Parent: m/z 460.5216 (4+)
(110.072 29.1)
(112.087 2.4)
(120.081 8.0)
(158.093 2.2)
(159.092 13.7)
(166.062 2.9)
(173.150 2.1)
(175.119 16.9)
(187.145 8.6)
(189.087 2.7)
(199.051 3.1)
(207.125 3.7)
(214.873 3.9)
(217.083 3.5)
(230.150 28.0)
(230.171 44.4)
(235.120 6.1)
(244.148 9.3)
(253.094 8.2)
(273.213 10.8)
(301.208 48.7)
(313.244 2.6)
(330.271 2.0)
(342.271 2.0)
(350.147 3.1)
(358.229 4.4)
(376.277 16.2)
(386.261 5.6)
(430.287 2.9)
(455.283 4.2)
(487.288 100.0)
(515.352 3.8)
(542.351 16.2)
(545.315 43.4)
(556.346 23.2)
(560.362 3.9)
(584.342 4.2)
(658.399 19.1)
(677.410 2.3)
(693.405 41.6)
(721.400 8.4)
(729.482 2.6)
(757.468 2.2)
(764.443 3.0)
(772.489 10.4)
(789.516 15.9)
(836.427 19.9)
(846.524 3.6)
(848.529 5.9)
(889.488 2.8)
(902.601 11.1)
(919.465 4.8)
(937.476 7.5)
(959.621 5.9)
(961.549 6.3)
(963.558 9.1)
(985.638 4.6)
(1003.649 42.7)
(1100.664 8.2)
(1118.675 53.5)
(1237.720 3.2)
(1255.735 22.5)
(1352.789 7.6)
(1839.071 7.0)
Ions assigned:
175.119: y1+ +R
789.516: y5+
902.601: y6+ +I
1003.649: y7+ +T
1118.675: y8+ +D
1255.735: y9+ +H
1352.789: y10+ +P
301.208: b1+ +[+229.1629]-A
487.288: b2+ +W
584.342: b3+ +P
721.400: b4+ +H
836.427: b5+ +D
937.476: b6+ +T
158.093: y1-NH3+
515.352: y2-NH3+
772.489: y5-NH3+
386.261: y5-H2O++
985.638: y7-H2O+
1100.664: y8-H2O+
1237.720: y9-H2O+
919.465: b6-H2O+
273.213: a1+
556.346: a3+
693.405: a4+
1839.071: precursor+
189.087: internal DT-CO
207.125: internal PH-CO
217.083: internal DT
235.120: internal PH
253.094: internal HD
350.147: internal PHD
110.072: H immonium
112.087: R-NH3 immonium
159.092: W immonium
230.171: whole tag
Candidates:
  [+229.1629]-AWPHDTIGSLK[+229.1629]R: very strong, 99%
PTMs: a TMT 6/10/11-plex tag on the N-terminus and a TMT 6/10/11-plex tag on K11; Theoretical neutral mass: 1838.0568 Da; Matched intensity: 73%; Cleavages seen: 8 of 11; Source protein: Transmembrane and ubiquitin-like domain-containing protein 1 (TMUB1, Q9BVT8); Taxon: Homo sapiens; Precursor neutral mass: 1838.057 Da; Order not shown by the fragments: G8-K11

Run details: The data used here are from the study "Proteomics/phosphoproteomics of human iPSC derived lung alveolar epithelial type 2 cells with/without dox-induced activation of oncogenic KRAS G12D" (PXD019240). Sample: Homo sapiens. Sample details: strain: iPSC line with NKX2-1 GFP and SFTPC tdTomato reporters; material: iPSC-derived alveolar epithelial type 2 cells; genotype: doxycycline-inducible KRAS G12D in AAVS1; extract: whole proteome; tmt mix: doxycycline vs vehicle. The peptides result from digestion with trypsin. Analysis was carried out on Q Exactive HF-X. The software merged each recognised isotope cluster into one peak at charge 1.